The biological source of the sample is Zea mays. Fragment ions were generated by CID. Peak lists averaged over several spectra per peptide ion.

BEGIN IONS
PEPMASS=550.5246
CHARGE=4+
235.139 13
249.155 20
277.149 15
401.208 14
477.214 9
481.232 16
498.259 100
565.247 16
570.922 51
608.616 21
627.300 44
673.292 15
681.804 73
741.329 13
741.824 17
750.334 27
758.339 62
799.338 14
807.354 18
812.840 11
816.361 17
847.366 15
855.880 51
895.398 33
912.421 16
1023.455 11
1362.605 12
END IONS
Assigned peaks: a2 249.16; b2 277.15; y3 401.21; internal-HPNQ 477.21; y4 498.26; y14+++ 570.92; y15+++ 608.62; y5 627.30; y11-NH3++ 673.29; y11++ 681.80; y12-NH3++ 741.82; y12++ 750.33; y6 758.34; y13++ 807.35; y14-NH3++ 847.37; y14++ 855.88; y7 895.40; y15++ 912.42; y8 1023.46; y11 1362.61
Candidates, best first: {"LYVLPNHPNQQHMEPPER": "99%"}
PTMs: none | Formula: C97H147N29O28S | Calculated mass: 2198.0691 Da | Backbone bonds with an ion: 12 of 17 | Order not shown by the fragments: L1-Y2, P8-Q10, P16-R18